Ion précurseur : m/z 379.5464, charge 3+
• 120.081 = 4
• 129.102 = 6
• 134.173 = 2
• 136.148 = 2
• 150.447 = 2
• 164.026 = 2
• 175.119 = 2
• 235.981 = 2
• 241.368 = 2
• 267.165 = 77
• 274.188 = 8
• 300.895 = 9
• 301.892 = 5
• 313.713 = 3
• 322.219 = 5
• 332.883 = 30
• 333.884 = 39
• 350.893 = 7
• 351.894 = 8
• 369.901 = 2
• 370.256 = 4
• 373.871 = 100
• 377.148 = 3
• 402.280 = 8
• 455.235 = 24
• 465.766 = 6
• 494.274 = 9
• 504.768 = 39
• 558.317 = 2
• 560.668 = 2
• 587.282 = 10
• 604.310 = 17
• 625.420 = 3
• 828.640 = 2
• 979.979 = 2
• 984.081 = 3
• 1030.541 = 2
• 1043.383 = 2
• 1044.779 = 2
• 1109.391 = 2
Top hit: KVFNDMKVR 99%
Monoisotopic mass: 1135.6172 Da
Error: +0.2 ppm
Share of listed intensity explained: 64%
Bonds covered: 6 of 8
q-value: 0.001
Neutral mass: 1135.617 Da
Assigned peaks:
mz,ion
373.871,prec-NH3^3+
267.165,y4^2+
504.768,y8^2+
455.235,y7^2+
604.310,b5
587.282,b5-NH3
274.188,y2
402.280,y3
120.081,imm. F
377.148,internal FND
175.119,y1

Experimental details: The sample under study is from Homo sapiens. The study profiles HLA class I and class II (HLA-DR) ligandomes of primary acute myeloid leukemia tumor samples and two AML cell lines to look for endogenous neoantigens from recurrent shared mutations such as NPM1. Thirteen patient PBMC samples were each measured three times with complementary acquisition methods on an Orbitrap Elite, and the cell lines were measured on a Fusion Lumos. Sample details: material: peripheral blood mononuclear cells; clinical group: acute myeloid leukemia; extract: HLA-bound peptides (immunoprecipitation). No enzymatic digestion preceded the measurement of these peptides. Fragmentation method: CID.